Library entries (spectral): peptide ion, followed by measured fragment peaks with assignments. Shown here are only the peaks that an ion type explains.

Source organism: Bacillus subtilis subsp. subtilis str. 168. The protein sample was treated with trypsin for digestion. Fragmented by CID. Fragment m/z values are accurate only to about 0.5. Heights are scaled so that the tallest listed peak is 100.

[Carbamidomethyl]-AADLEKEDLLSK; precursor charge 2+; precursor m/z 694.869
(234.16,11) [y2],(315.14,19) [b3],(460.38,25) [y4],
(538.02,10) [y9++],(557.34,12) [b5],(575.28,13) [y5],
(595.59,20) [y10++],(631.06,18) [y11++],(685.76,100) [precursor-H2O++],
(704.47,8) [y6],(814.56,9) [b7 or y7-H2O],(832.66,33) [y7],
(929.47,38) [b8],(961.64,33) [y8],(962.71,11) [y8 iso1],
(1042.55,9) [b9],(1074.77,21) [y9],(1155.71,18) [b10],
(1189.74,40) [y10],(1190.74,9) [y10 iso1],(1242.68,12) [b11]
Probability: 0.85